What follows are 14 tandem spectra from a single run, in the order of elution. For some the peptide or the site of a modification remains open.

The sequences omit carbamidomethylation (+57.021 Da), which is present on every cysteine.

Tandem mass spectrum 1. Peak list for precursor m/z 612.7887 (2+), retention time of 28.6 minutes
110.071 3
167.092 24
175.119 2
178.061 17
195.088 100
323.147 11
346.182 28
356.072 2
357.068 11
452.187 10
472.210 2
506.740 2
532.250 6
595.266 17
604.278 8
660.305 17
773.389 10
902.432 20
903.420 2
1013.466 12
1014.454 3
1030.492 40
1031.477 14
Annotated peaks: 110.071 (Imm-H), 167.092 (a2), 175.119 (y1), 195.088 (b2), 323.147 (b3), 346.182 (y3), 452.187 (b4), 506.740 (y9-H2O^2), 532.250 (y5), 604.278 (precursor-NH3^2), 660.305 (y6), 773.389 (y7), 902.432 (y8), 1013.466 (y9-NH3), 1030.492 (y9)
Proposed sequence: GHQEIQADGNR
Confidence in the match: very strong
Molecular formula: C48H77N19O19; Taxon: Pseudomonas putida; Measured neutral mass: 1223.563 Da

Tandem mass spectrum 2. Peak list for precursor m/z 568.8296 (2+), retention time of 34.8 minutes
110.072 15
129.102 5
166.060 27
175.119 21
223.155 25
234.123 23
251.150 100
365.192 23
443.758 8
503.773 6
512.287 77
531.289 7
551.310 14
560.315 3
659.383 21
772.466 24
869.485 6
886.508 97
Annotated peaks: 110.072 (Imm-H), 175.119 (y1), 223.155 (a2), 251.150 (b2), 365.192 (b3), 443.758 (y7^2), 503.773 (y8-NH3^2), 512.287 (y8^2), 531.289 (y4), 560.315 (precursor-NH3^2), 659.383 (y5), 772.466 (y6), 869.485 (y7-NH3), 886.508 (y7)
Proposed sequence: LHNLKQVER
Confidence in the match: very strong
Molecular formula: C49H85N17O14; Taxon: Pseudomonas putida; Measured neutral mass: 1135.645 Da

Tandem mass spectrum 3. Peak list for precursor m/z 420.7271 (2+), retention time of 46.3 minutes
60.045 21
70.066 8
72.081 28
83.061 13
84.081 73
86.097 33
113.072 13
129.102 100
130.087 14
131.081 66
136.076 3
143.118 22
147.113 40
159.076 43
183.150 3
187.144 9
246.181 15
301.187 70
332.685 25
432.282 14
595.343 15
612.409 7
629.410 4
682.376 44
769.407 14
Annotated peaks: 60.045 (Imm-S), 72.081 (Imm-V), 84.081 (Imm-K-NH3), 129.102 (y1-H2O), 130.087 (y1-NH3), 131.081 (a2), 136.076 (Imm-Y), 147.113 (y1), 159.076 (b2), 246.181 (y2), 332.685 (y6-H2O^2), 432.282 (y4), 595.343 (y5), 682.376 (y6), 769.407 (y7)
Proposed sequence: ASSYSVVK
Confidence in the match: very strong
Molecular formula: C37H61N9O13; Taxon: Pseudomonas putida; Measured neutral mass: 839.440 Da

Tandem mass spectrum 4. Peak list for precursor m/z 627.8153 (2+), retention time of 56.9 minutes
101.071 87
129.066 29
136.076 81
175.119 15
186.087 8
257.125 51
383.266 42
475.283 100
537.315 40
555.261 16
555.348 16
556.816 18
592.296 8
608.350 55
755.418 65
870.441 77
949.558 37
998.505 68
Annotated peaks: 101.071 (a2), 129.066 (b2), 136.076 (Imm-Y), 186.087 (internal GQ), 257.125 (b3), 537.315 (y4), 592.296 (y10^2), 608.350 (y5), 755.418 (y6), 870.441 (y7), 998.505 (y8)
Proposed sequence: AGQQDFAAYRK
Confidence in the match: very strong
Molecular formula: C55H83N17O17; Taxon: Pseudomonas putida; Measured neutral mass: 1253.616 Da

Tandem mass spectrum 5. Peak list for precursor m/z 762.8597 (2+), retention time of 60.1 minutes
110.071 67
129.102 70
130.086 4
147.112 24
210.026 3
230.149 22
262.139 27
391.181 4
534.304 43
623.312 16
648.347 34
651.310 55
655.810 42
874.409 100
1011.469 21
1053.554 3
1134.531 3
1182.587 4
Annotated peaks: 110.071 (Imm-H), 129.102 (y1-H2O), 130.086 (y1-NH3), 147.112 (y1), 262.139 (y2), 391.181 (y3), 623.312 (a6), 651.310 (b6), 655.810 (y12^2), 874.409 (y8), 1011.469 (y9), 1134.531 (b11)
Proposed sequence: VDGELHPSEAVEDK
Confidence in the match: strong
Molecular formula: C64H101N17O26; Taxon: Pseudomonas putida; Measured neutral mass: 1523.705 Da

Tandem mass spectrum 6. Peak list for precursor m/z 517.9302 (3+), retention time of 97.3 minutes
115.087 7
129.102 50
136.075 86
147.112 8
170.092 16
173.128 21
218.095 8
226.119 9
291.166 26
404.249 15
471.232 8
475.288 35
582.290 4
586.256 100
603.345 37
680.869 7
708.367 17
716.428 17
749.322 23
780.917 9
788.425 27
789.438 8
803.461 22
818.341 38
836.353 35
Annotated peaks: 129.102 (y1-H2O), 136.075 (Imm-Y), 147.112 (y1), 170.092 (b3-NH3^2), 291.166 (y3), 404.249 (y4), 471.232 (b4), 475.288 (y5), 586.256 (b5), 603.345 (y6), 716.428 (y7), 749.322 (b6), 803.461 (y8), 818.341 (b7-H2O), 836.353 (b7)
Proposed sequence: RAQDDYSLQALGSK
Confidence in the match: very strong
Molecular formula: C65H106N20O24; Taxon: Pseudomonas putida; Measured neutral mass: 1550.769 Da

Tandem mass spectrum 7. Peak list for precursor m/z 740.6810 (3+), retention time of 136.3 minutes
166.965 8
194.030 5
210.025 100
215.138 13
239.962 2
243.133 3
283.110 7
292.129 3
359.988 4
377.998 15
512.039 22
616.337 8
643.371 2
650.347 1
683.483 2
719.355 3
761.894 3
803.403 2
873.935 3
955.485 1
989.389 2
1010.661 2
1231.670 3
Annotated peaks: 283.110 (a2), 616.337 (y11^2), 650.347 (y5), 719.355 (precursor-CH4SO^3), 761.894 (y14^2), 873.935 (y16^2), 955.485 (y17^2), 989.389 (b8), 1231.670 (y11)
Proposed sequence: M(ox)YYSHSGFPGGIKEINFEK
Confidence in the match: strong
Molecular formula: C102H146N24O30S; Taxon: Pseudomonas putida; Measured neutral mass: 2219.021 Da

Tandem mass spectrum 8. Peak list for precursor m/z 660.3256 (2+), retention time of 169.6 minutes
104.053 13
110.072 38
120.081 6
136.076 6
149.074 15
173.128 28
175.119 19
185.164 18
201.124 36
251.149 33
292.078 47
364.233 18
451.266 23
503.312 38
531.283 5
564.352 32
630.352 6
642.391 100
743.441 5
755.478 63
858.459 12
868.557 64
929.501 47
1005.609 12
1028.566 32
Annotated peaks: 104.053 (Imm-M), 175.119 (y1), 292.078 (b2), 531.283 (y5), 630.352 (y6), 743.441 (y7), 858.459 (y8), 929.501 (y9), 1028.566 (y10)
Proposed sequence: MCVADIVGEGLR
Confidence in the match: very strong
Molecular formula: C54H94N16O18S2; Taxon: Pseudomonas putida; Measured neutral mass: 1318.637 Da
Likely co-fragmented peptide: TVLHLIPSGILR (2+), giving 201.124 (b2), 451.266 (b4), 642.391 (y6), 755.478 (y7), 868.557 (y8), 1005.609 (y9)

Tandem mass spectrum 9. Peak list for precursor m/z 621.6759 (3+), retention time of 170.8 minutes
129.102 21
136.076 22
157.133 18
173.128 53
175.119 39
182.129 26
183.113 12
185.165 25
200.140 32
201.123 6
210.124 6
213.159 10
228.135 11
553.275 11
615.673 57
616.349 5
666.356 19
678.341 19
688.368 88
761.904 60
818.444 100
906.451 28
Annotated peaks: 136.076 (Imm-Y), 175.119 (y1), 185.165 (internal VI-CO), 200.140 (a2), 210.124 (b2-H2O), 213.159 (internal VI), 228.135 (b2), 553.275 (y4), 615.673 (precursor-H2O^3), 666.356 (y5), 688.368 (y11^2), 761.904 (y12^2), 818.444 (y13^2)
Proposed sequence: QVIFPDRDLILYQSR
Confidence in the match: strong
Molecular formula: C85H135N23O24; Taxon: Pseudomonas putida; Measured neutral mass: 1862.006 Da

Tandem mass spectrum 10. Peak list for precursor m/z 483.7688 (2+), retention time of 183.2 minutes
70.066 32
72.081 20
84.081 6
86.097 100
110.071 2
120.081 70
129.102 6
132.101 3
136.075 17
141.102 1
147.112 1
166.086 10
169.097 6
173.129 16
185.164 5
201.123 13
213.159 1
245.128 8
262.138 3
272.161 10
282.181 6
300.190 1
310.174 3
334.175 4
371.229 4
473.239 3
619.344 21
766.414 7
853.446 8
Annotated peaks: 70.066 (Imm-P), 84.081 (Imm-K-NH3), 86.097 (Imm-L/I), 120.081 (Imm-F), 129.102 (y1-H2O), 147.112 (y1), 173.129 (a2), 201.123 (b2), 245.128 (internal FP), 262.138 (y2), 310.174 (y5^2), 473.239 (internal PFID), 619.344 (y5), 766.414 (y6), 853.446 (y7)
Proposed sequence: LSFPFIDK
Confidence in the match: very strong
Molecular formula: C48H71N9O12; Taxon: Pseudomonas putida; Measured neutral mass: 965.523 Da

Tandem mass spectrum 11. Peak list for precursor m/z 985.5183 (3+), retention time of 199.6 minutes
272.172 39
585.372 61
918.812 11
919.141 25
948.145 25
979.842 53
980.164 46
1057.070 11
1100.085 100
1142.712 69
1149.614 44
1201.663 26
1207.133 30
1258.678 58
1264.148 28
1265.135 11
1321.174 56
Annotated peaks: 272.172 (y2), 585.372 (y5), 918.812 (y24^3), 919.141 (y24^3 M+1), 979.842 (precursor-NH3^3), 1100.085 (y19^2), 1149.614 (y20^2), 1201.663 (y10), 1207.133 (y21^2), 1258.678 (y11), 1264.148 (y22^2), 1321.174 (y23^2)
Proposed sequence: LSLNNDVSAQLKEHFGPQLYDTVIPR
Confidence in the match: strong
Molecular formula: C132H208N36O41; Taxon: Pseudomonas putida; Measured neutral mass: 2953.533 Da

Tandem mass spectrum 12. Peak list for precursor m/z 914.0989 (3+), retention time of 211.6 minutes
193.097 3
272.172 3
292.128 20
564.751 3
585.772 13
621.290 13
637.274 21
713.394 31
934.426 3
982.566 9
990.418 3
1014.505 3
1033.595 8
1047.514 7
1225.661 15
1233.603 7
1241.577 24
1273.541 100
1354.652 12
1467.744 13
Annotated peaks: 272.172 (y2), 585.772 (b11^2), 621.290 (b12^2), 637.274 (y10^2), 990.418 (y8), 1241.577 (b12), 1273.541 (y10), 1354.652 (b13), 1467.744 (b14)
Proposed sequence: LPHASSVADYEALLPWNCSPEMPR
Confidence in the match: strong
Molecular formula: C121H182N32O37S2; Measured neutral mass: 2739.275 Da

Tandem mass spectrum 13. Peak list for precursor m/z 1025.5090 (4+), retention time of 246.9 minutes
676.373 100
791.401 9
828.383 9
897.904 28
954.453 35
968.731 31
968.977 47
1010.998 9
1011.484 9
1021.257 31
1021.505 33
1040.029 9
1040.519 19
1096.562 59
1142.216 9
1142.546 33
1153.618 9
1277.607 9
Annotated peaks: 676.373 (y6), 791.401 (y7), 897.904 (b15^2), 954.453 (b16^2), 1010.998 (b17^2), 1021.257 (precursor-NH3^4), 1021.505 (precursor-NH3^4 M+1), 1040.029 (y20^2), 1096.562 (y21^2)
Proposed sequence: LDHEQSEDRFAELSHILFDQAALAAGDSLKDPAAYVR
Confidence in the match: weak
Measured neutral mass: 4098.007 Da

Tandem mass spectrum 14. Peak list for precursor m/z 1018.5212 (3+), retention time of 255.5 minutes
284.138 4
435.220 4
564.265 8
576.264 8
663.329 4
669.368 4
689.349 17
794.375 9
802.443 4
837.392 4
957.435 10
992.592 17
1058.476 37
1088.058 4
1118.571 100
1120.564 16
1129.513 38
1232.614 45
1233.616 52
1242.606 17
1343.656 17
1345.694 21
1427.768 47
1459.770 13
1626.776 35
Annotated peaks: 284.138 (internal PW), 435.220 (y5), 564.265 (y6), 663.329 (y7), 669.368 (b6), 794.375 (y8), 957.435 (y9), 992.592 (b9), 1058.476 (y10), 1129.513 (y11), 1233.616 (y24-H2O^2), 1242.606 (y12), 1343.656 (y13), 1427.768 (b14), 1626.776 (y15)
Proposed sequence: ELNGRVPLIGFSGSPWTLATYMVEGGSSK
Confidence in the match: strong
Molecular formula: C137H213N35O42S; Taxon: Pseudomonas putida; Measured neutral mass: 3052.542 Da

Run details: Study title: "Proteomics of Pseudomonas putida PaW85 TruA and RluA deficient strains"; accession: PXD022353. The material is from Pseudomonas putida KT2440. Experimental condition: strain: PaW85 (KT2440 isogenic); material: whole cells; genotype: rluA deletion; medium: M9 glucose + casamino acids; time: mid-log phase. Protein cleavage by trypsin. Instrument for these spectra: LTQ Orbitrap XL.